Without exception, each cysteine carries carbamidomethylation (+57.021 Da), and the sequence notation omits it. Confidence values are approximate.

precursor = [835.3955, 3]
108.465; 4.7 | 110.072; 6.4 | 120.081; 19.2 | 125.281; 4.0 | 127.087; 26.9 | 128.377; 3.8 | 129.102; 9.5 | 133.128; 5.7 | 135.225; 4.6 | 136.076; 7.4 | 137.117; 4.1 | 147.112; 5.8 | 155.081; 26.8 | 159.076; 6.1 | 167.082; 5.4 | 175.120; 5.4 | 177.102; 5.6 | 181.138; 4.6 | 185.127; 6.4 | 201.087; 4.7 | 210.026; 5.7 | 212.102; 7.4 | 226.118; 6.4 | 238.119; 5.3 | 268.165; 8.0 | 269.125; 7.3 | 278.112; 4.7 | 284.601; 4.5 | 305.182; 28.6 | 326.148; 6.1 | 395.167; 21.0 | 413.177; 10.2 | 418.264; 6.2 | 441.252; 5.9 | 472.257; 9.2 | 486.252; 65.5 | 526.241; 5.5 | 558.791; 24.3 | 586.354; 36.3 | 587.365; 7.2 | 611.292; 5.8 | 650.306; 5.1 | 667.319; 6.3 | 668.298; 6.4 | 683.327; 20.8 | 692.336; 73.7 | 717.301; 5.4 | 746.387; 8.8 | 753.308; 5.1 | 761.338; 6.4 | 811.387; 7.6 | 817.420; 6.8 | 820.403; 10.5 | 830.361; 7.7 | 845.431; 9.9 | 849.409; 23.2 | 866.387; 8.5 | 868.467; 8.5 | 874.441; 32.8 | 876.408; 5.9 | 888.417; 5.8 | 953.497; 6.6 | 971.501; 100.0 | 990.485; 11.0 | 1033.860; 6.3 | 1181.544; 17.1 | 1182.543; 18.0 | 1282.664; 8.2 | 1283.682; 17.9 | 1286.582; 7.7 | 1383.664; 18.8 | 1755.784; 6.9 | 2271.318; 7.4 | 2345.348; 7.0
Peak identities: y1 +K (147.112), y3 +GT (305.182), y4 +L (418.264), y6 +PA (586.354), y7 +C (746.387), y8 +A (817.420), y9 +G (874.441), y10 +P (971.501), y10++ (486.252), y16 (1383.664), y16++ (692.336), b9 (866.387), y1-H2O (129.102), y16-H2O++ (683.327), y19-NH3++ (811.387), internal-PG-CO (127.087), internal-PG (155.081), internal-SA (159.076), internal-AL (185.127), internal-AE (201.087), internal-PGG (212.102), internal-APG (226.118), internal-PGGG (269.125), internal-PGGGGS (413.177), imm(F) (120.081)
ID: ISSSSFGAEPSAPGGGGSPGACPALGTK 90%
Elemental formula: C105H166N30O39S | Error: -0.1 ppm | Share of listed intensity explained: 58% | Bonds covered: 10 of 27 | Source protein: Reticulon-3 (RTN3, O95197) | Taxon: Homo sapiens | Measured neutral mass: 2503.165 Da | Order not shown by the fragments: I1-E9, P10-A12, P13-S18, P23-A24, G26-T27

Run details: Organism: Homo sapiens. Sample details: material: cultured cells; method: SILAC triplex (light, medium, heavy), Q Exactive HCD DDA; mixed cell types: embryonic stem cells, embryonic stem cell-derived MSC, bone marrow-derived MSC; extract: nuclear protein fraction; fraction: 6. Fragmentation = HCD.